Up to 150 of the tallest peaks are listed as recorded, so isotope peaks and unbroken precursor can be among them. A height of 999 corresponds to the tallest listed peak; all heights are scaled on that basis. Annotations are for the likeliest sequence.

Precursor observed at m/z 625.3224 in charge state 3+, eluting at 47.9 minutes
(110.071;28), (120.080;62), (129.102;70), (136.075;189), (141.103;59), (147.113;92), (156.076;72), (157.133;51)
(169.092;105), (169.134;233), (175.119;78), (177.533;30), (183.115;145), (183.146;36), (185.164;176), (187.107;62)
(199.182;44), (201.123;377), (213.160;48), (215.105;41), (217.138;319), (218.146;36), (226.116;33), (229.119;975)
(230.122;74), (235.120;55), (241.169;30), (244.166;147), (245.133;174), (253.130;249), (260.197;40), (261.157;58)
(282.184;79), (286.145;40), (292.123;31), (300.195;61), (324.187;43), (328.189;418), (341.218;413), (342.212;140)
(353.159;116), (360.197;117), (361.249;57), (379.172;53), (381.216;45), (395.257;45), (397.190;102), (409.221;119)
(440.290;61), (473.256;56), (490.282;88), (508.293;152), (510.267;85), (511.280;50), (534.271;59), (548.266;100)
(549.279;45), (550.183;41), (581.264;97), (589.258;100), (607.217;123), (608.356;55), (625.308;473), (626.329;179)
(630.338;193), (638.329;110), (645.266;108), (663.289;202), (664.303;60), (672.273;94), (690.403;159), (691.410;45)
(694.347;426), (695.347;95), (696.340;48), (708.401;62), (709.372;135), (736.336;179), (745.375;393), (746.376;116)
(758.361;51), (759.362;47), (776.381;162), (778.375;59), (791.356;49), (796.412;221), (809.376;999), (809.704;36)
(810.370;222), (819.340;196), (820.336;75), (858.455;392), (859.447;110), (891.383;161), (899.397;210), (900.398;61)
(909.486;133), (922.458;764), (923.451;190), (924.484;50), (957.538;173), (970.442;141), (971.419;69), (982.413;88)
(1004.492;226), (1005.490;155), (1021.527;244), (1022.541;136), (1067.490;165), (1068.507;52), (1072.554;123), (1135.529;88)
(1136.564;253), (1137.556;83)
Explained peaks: 175.119 [y1 +R], 360.197 [y3 +GQ], 589.258 [y5 +ND], 736.336 [y6 +F], 899.397 [y7 +Y], 970.442 [y8 +A], 1067.490 [y9 +P], 201.123 [b2 +VT], 409.221 [b4 +HA], 508.293 [b5 +V], 708.401 [b7 +VT], 183.115 [b2-H2O], 490.282 [b5-H2O], 690.403 [b7-H2O], 957.538 [b10-H2O], 110.071 [imm(H)], 120.080 [imm(F)], 136.075 [imm(Y)], 691.410 [b7-H2O M+1], 900.398 [y7 M+1]
Leading candidate: VTHAVVTVPAYFNDGQR
Match confidence: 99%
Elemental formula: C84H128N24O25
Monoisotopic mass: 1872.9482 Da
Share of listed intensity explained: 16%

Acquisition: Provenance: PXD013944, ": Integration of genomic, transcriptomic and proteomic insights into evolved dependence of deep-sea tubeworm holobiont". Metaproteomic profiling of the symbiont-bearing trophosome of a methane-seep tubeworm, integrated with symbiont genome and holobiont transcriptome data, to study host-symbiont interdependence. Trophosome tissue from three individuals served as replicates; there are no experimental treatment groups. Sample conditions: organism: Paraescarpia echinospica with endosymbiont; material: trophosome; setting: deep-sea cold seep. Digestion was done with trypsin. Analysis was carried out on LTQ Orbitrap.